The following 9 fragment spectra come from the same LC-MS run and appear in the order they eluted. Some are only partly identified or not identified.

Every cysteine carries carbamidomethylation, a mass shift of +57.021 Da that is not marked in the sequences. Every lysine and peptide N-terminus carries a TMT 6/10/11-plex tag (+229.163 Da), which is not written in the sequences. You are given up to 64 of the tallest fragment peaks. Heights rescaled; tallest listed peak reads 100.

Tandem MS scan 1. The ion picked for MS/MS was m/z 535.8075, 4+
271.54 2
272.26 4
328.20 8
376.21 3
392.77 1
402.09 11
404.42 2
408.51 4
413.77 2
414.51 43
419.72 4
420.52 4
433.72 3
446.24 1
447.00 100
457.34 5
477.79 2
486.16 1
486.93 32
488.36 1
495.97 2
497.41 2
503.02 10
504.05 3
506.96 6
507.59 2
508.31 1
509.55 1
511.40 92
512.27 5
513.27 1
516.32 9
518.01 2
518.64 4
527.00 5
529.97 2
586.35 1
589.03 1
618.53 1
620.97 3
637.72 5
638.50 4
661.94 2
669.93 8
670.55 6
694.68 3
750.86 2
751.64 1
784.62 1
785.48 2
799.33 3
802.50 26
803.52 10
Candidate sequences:
- RS(ph)SIIKDPSNQK - uncertain
- RSS(ph)IIKDPSNQK - uncertain
Source protein: Inactive phospholipase C-like protein 1 (Plcl1, Q3USB7); Neutral mass: 2139.201 Da
Assignments under the best match: 802.50 (y5); 402.09 (y5 2+); 328.20 (b4-H3PO4 2+); 620.97 (b7-H3PO4 2+); 414.51 (b7-H3PO4 3+); 447.00 (b7 3+ or b8-H3PO4 3+); 511.40 (precursor-H3PO4 4+); 803.52 (y5 isotope)

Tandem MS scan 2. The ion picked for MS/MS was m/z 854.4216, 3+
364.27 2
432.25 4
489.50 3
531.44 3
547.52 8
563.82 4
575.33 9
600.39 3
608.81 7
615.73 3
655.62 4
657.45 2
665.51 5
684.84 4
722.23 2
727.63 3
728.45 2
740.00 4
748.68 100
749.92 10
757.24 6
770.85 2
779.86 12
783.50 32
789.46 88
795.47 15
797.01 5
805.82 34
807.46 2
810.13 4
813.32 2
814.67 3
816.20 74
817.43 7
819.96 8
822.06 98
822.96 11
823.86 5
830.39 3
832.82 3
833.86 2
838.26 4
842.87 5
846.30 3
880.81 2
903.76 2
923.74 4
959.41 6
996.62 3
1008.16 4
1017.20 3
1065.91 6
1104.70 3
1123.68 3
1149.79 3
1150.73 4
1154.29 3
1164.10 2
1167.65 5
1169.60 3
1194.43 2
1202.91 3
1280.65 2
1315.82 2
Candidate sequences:
- SDDSKS(ph)SS(ph)PEPVTHLK - outside chance
- SDDSKSS(ph)S(ph)PEPVTHLK - outside chance
- SDDS(ph)KSSS(ph)PEPVTHLK - outside chance
- SDDSKS(ph)S(ph)SPEPVTHLK - outside chance
Neutral mass: 2560.243 Da
Assignments under the best match: 489.50 (y2); 727.63 (y4); 923.74 (y6); 1149.79 (y8); 575.33 (y8 2+); 1008.16 (y13 2+); 432.25 (b2); 547.52 (b3); 770.85 (b10-H3PO4 2+); 822.06 (precursor-H3PO4 3+)

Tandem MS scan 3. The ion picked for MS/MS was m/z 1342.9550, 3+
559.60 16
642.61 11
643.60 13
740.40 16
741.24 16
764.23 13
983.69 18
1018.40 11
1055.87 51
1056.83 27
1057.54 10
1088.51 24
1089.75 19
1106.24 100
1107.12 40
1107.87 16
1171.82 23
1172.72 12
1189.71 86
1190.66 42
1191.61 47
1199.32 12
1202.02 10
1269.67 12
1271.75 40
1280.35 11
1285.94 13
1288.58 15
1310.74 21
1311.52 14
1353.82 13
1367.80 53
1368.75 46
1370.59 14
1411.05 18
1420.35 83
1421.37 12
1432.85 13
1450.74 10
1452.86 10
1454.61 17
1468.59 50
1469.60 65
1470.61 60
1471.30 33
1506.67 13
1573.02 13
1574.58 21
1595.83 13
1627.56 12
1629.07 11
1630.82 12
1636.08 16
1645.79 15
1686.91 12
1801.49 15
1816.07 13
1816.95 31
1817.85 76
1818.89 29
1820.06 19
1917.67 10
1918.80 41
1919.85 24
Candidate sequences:
- SATPATDGSATPATDGSVTPATDGSITPATDGSVT(ph)PATDR - favoured
- SATPATDGSATPATDGSVTPATDGSITPATDGS(ph)VTPATDR - outside chance
- SATPATDGSATPATDGSVTPATDGSITPAT(ph)DGSVTPATDR - outside chance
Neutral mass: 4025.843 Da
Assignments under the best match: 740.40 (y6); 983.69 (y9); 1367.80 (y13); 1468.59 (y14); 1055.87 (y21 2+); 1106.24 (y22 2+); 1088.51 (b10); 1189.71 (b11); 1630.82 (b16); 1816.95 (b18); 1280.35 (b26 2+); 1269.67 (y13-H3PO4); 1450.74 (y14-H2O); 1199.32 (y24 2+ or y11); 1310.74 (precursor-H3PO4 3+); 1190.66 (b11 isotope); 1368.75 (y13 isotope)

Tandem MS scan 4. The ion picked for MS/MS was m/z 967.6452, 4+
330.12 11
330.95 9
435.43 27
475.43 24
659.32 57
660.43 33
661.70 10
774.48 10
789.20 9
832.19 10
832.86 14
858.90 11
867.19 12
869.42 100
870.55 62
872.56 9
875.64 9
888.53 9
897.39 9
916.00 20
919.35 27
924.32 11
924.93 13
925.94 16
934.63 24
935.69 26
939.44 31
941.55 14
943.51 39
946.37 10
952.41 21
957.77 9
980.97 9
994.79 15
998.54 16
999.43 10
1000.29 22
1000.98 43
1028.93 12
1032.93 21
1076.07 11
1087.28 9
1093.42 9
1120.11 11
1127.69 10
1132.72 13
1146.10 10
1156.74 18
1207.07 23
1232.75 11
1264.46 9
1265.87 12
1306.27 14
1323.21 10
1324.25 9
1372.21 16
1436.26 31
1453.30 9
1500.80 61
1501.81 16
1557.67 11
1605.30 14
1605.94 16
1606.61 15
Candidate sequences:
- SQSELDDQHDYDSVAS(ph)DEDT(ph)DQEPLPSAGATR - uncertain
- SQSELDDQHDYDS(ph)VASDEDT(ph)DQEPLPSAGATR - outside chance
- SQSELDDQHDYDS(ph)VAS(ph)DEDTDQEPLPSAGATR - outside chance
Source protein: ARF GTPase-activating protein GIT1 (Git1, Q68FF6); Neutral mass: 3866.552 Da
Assignments under the best match: 475.43 (y5); 659.32 (y7); 869.42 (y9); 435.43 (y9 2+); 998.54 (y10); 1132.72 (b8); 832.19 (b12 2+); 875.64 (b13 2+); 924.93 (b14 2+); 1605.30 (b25 2+); 925.94 (y17-H3PO4 2+); 330.12 (y3-NH3 or y7 2+); 774.48 (b5 or b11 2+); 943.51 (precursor-H3PO4 4+); 870.55 (y9 isotope); 999.43 (y10 isotope)

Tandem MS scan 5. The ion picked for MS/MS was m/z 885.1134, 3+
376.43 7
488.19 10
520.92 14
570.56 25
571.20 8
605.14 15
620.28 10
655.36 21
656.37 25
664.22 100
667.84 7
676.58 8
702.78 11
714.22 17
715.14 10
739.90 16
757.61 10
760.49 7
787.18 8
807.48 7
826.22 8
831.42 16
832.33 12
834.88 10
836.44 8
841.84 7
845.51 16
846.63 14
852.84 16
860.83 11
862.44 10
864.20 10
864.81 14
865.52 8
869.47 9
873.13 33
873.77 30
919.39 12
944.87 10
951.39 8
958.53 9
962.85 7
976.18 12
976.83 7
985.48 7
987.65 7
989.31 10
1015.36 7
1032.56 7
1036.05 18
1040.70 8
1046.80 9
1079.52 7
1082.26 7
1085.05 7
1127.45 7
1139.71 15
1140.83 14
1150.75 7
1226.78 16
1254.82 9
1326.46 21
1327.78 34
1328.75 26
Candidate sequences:
- LGSLTPEIVSTPSS(ph)PEEEDK - favoured
- LGSLTPEIVSTPS(ph)SPEEEDK - outside chance
- LGSLTPEIVST(ph)PSSPEEEDK - outside chance
Source protein: UBX domain-containing protein 2B (Ubxn2b, Q0KL01); Neutral mass: 2652.318 Da
Assignments under the best match: 376.43 (y1); 620.28 (y3); 1326.46 (y9); 714.22 (y10 2+); 807.48 (y12 2+); 864.20 (y13 2+); 976.83 (y15 2+); 1127.45 (y18 2+); 1040.70 (b8); 1226.78 (b10); 1327.78 (b11); 1082.26 (b18 2+); 958.53 (y6-NH3); 605.14 (b10-H2O 2+); 664.22 (b11 2+ or y9 2+); 1139.71 (b9 or b19 2+); 852.84 (precursor-H3PO4 3+); 1328.75 (b11 isotope)

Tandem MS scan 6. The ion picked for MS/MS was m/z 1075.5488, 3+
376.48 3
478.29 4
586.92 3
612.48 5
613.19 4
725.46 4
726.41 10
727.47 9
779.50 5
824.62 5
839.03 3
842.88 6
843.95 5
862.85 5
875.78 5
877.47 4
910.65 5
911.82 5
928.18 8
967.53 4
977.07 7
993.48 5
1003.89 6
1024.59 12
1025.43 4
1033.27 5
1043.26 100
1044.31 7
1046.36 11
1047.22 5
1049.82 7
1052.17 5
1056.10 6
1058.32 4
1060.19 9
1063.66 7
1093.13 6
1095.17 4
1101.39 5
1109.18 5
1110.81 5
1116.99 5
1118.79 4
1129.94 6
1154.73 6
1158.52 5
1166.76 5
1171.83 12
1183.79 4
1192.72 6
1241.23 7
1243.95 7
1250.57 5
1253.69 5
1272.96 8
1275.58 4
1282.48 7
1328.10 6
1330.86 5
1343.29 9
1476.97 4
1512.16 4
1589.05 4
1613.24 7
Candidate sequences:
- GPRPGSLDYSS(ph)GEGLGLTFGGPSPGPVK - uncertain
- GPRPGSLDYS(ph)SGEGLGLTFGGPSPGPVK - outside chance
- GPRPGS(ph)LDYSSGEGLGLTFGGPSPGPVK - outside chance
Source protein: SH3 and multiple ankyrin repeat domains protein 3 (Shank3, Q4ACU6); Neutral mass: 3223.625 Da
Assignments under the best match: 376.48 (y1); 726.41 (y5); 910.65 (y7); 1024.59 (y9); 1171.83 (y10); 1272.96 (y11); 1613.24 (y15); 1343.29 (y25 2+); 977.07 (b17 2+); 1101.39 (b19 2+); 612.48 (y4-NH3); 928.18 (b17-H3PO4 2+); 1052.17 (b19-H3PO4 2+); 1043.26 (precursor-H3PO4 3+); 1025.43 (y9 isotope)

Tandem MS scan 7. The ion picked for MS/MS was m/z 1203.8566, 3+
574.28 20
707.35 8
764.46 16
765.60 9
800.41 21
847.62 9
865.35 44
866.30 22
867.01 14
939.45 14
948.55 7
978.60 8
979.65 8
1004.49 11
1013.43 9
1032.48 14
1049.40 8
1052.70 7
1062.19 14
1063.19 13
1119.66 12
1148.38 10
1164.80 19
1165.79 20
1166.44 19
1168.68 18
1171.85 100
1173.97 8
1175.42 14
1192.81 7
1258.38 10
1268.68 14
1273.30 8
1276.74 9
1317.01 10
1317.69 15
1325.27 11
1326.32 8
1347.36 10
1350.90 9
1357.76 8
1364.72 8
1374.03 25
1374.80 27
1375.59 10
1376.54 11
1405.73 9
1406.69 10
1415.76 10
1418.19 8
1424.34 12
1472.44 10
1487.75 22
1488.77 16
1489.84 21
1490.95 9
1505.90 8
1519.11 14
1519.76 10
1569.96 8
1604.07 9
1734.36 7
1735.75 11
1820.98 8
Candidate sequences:
- MNVPETMNEVLDMS(ph)DDEGEDAITGDTDK - probable
PTMs: phosphorylation on S14; Error: -0.5 ppm; Matched intensity: 33%; Bond coverage: 8 of 27; Neutral mass: 3608.548 Da
Assignments: 707.35 (y4); 764.46 (y5); 865.35 (y6); 978.60 (y7); 1062.19 (y17 2+); 1405.73 (y23 2+); 574.28 (b3); 800.41 (b5); 1032.48 (b7); 1487.75 (b11); 1317.01 (b21 2+); 1357.76 (b10-NH3); 1004.49 (y16 2+ or a7); 1374.80 (b23-H3PO4 2+ or b10); 1519.11 (y25 2+ or y26-H3PO4 2+); 765.60 (y5 isotope); 866.30 (y6 isotope); 1488.77 (b11 isotope)

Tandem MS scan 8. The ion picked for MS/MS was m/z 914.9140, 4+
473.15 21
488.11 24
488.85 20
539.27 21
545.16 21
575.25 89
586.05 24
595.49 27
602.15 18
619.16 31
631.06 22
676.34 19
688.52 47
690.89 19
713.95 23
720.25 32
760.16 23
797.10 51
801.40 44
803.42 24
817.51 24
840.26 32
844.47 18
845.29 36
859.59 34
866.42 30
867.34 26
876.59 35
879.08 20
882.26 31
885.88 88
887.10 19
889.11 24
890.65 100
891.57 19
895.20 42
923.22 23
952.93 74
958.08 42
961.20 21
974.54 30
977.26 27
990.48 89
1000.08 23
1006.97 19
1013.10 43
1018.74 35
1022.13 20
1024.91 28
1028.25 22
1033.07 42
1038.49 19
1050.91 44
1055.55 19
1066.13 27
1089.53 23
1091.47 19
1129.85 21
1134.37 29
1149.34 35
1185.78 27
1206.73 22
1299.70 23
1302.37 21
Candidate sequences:
- STEESLS(ph)EDAFTESELS(ph)PIREELLSSEPR - uncertain
- STEES(ph)LSEDAFTESELS(ph)PIREELLSSEPR - outside chance
- STEESLSEDAFTES(ph)ELS(ph)PIREELLSSEPR - outside chance
- STEESLSEDAFT(ph)ESELS(ph)PIREELLSSEPR - outside chance
Neutral mass: 3655.627 Da
Assignments under the best match: 488.11 (y4); 575.25 (y5); 688.52 (y6); 801.40 (y7); 797.10 (y13 2+); 1185.78 (y20 2+); 676.34 (b4); 876.59 (b6); 1033.07 (b16 2+); 1299.70 (b20 2+); 977.26 (y17-H3PO4 2+); 890.65 (precursor-H3PO4 4+)

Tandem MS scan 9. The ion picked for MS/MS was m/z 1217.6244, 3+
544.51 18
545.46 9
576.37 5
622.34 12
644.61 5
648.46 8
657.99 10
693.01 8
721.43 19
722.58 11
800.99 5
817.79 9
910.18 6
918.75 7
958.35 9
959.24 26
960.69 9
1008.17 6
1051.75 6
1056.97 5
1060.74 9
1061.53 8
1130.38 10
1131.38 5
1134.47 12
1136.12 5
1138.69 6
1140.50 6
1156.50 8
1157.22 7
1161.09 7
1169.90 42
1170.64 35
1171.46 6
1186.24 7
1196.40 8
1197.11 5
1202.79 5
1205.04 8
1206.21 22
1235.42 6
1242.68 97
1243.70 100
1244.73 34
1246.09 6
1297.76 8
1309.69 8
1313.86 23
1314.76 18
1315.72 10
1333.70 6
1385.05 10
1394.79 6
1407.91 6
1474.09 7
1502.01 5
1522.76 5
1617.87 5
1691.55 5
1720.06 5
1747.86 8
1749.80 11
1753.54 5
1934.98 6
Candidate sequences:
- GAS(ph)PVPESSLTADLLSVDAFAAPSPASTASPAK - favoured
- GASPVPES(ph)SLTADLLSVDAFAAPSPASTASPAK - outside chance
- GASPVPESS(ph)LTADLLSVDAFAAPSPASTASPAK - outside chance
Source protein: Clathrin coat assembly protein AP180 (Snap91, Q61548); Neutral mass: 3649.851 Da
Assignments under the best match: 544.51 (y3); 1242.68 (y11); 1313.86 (y12); 1385.05 (y13); 693.01 (y13 2+); 1309.69 (y25 2+); 622.34 (b4); 721.43 (b5); 1747.86 (b15); 1060.74 (b19 2+); 1134.47 (b20 2+); 1169.90 (b21 2+); 918.75 (b17-H3PO4 2+); 1051.75 (b19-H2O 2+); 1156.50 (b22-H3PO4 2+); 1196.40 (b22-H2O 2+); 1502.01 (b29-H2O 2+); 1720.06 (a15); 1205.04 (b22 2+ or b23-H3PO4 2+); 722.58 (b5 isotope); 1314.76 (y12 isotope)

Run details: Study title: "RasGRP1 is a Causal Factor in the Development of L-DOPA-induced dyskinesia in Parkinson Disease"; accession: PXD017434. organism=Mus musculus. Recorded for this sample: material: striatum; treatment: L-DOPA; extract: phosphopeptide enrichment (Fe-NTA). Enzyme used for proteolysis: trypsin. How were the spectra acquired? On Orbitrap Fusion, using CID. Fragments were measured at unit resolution, so match them within 0.5 m/z.